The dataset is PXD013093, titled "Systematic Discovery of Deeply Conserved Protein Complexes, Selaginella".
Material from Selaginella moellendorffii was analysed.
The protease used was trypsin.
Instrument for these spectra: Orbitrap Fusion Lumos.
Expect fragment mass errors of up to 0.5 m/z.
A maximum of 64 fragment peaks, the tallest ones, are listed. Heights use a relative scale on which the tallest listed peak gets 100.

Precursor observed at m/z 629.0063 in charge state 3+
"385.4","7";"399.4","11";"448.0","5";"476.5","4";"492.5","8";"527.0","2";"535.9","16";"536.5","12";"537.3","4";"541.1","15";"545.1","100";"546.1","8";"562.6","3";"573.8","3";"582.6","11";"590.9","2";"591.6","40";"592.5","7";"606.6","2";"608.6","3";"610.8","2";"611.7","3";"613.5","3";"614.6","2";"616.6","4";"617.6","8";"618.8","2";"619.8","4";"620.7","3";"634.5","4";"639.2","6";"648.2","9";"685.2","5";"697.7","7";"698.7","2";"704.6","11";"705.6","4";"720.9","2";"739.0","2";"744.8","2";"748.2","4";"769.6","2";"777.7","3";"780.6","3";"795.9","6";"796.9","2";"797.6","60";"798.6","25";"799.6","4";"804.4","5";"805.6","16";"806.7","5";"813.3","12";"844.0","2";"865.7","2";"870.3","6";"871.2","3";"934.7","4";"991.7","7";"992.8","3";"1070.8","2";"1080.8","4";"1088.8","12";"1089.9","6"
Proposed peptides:
#1 FLHHVYPGETLVTLMK [0.99]
Mods: none
Calculated mass: 1883.9968 Da
Explained intensity: 74%
Observed mass: 1883.997 Da
Identified fragments:
"385.4","7" (none);"399.4","11" (b6++);"448.0","5" (none);"476.5","4" (b8++);"492.5","8" (y4);"527.0","2" (none);"535.9","16" (y10-H2O++);"536.5","12" (none);"537.3","4" (none);"541.1","15" (b9++);"545.1","100" (y10++);"546.1","8" (none);"562.6","3" (none);"573.8","3" (none);"582.6","11" (b10-H2O++);"590.9","2" (none);"591.6","40" (y5 or b10++);"592.5","7" (none);"606.6","2" (none);"608.6","3" (none);"610.8","2" (none);"611.7","3" (none);"613.5","3" (none);"614.6","2" (none);"616.6","4" (none);"617.6","8" (y11-H2O++);"618.8","2" (none);"619.8","4" (none);"620.7","3" (none);"634.5","4" (b5);"639.2","6" (none);"648.2","9" (b11++);"685.2","5" (none);"697.7","7" (b12++);"698.7","2" (none);"704.6","11" (y6);"705.6","4" (y6 isotope);"720.9","2" (none);"739.0","2" (none);"744.8","2" (none);"748.2","4" (b13++);"769.6","2" (none);"777.7","3" (none);"780.6","3" (none);"795.9","6" (none);"796.9","2" (none);"797.6","60" (b6);"798.6","25" (b6 isotope);"799.6","4" (none);"804.4","5" (none);"805.6","16" (y7);"806.7","5" (y7 isotope);"813.3","12" (y14++);"844.0","2" (none);"865.7","2" (none);"870.3","6" (none);"871.2","3" (none);"934.7","4" (y8);"991.7","7" (y9);"992.8","3" (y9 isotope);"1070.8","2" (none);"1080.8","4" (b9);"1088.8","12" (y10);"1089.9","6" (y10 isotope)